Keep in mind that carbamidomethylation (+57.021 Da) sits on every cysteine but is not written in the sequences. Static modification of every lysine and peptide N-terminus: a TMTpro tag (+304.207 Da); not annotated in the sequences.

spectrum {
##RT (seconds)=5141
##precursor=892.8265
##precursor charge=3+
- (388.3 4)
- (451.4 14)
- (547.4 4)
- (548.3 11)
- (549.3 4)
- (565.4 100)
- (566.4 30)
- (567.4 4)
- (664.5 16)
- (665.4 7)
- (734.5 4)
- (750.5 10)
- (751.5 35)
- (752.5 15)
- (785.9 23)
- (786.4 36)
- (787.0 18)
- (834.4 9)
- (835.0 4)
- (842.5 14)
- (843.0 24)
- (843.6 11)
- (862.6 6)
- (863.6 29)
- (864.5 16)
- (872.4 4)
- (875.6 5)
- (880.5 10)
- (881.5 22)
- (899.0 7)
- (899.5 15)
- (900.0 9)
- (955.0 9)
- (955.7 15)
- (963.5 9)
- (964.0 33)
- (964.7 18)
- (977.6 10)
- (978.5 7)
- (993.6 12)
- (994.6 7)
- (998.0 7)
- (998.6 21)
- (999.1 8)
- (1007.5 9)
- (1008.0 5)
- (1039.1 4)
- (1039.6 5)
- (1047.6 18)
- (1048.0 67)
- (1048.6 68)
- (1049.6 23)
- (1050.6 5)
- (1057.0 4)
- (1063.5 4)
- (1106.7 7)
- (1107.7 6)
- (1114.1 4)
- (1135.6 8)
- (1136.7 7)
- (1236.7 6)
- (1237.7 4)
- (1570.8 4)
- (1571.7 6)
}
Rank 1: SLSSAINASTGNYLLESVNK - 99%
Cleavages seen: 13 of 19
Protein's organism: Homo sapiens
Measured neutral mass: 2675.458 Da
Identified fragments:
* 565.4 = y2
* 1048.6 = b8
* 1048.0 = b18-H2O 2+
* 751.5 = y4
* 566.4 = y2 13C
* 863.6 = b6
* 785.9 = b13 2+
* 1049.6 = b8 13C
* 664.5 = y3
* 864.5 = b6 13C
* 752.5 = y4 13C
* 451.4 = y1
* 842.5 = b14 2+
* 993.6 = y6
* 548.3 = y2-NH3
* 880.5 = y5
* 750.5 = b5
* 977.6 = b7
* 963.5 = b16 2+
* 1135.6 = b9
* 994.6 = y6 13C
* 998.0 = b17-H2O 2+
* 665.4 = y3 13C
* 978.5 = b7 13C
* 1106.7 = y7
* 862.6 = y5-H2O
* 1236.7 = b10
* 549.3 = y2-NH3 13C
* 547.4 = y2-H2O
* 1237.7 = b10 13C
* 734.5 = y4-NH3
* 1570.8 = b13

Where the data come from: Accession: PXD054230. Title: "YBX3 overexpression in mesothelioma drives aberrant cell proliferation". The specimen is from Homo sapiens. Experimental condition: material: cultured cells; mixed conditions: mesothelioma patient-derived cell lines 7T, 8T, 13T and healthy primary control cells. Protein digestion was performed with trypsin. Fragmentation: CID; instrument: Orbitrap Fusion Lumos. Fragments were measured at unit resolution, so match them within 0.5 m/z.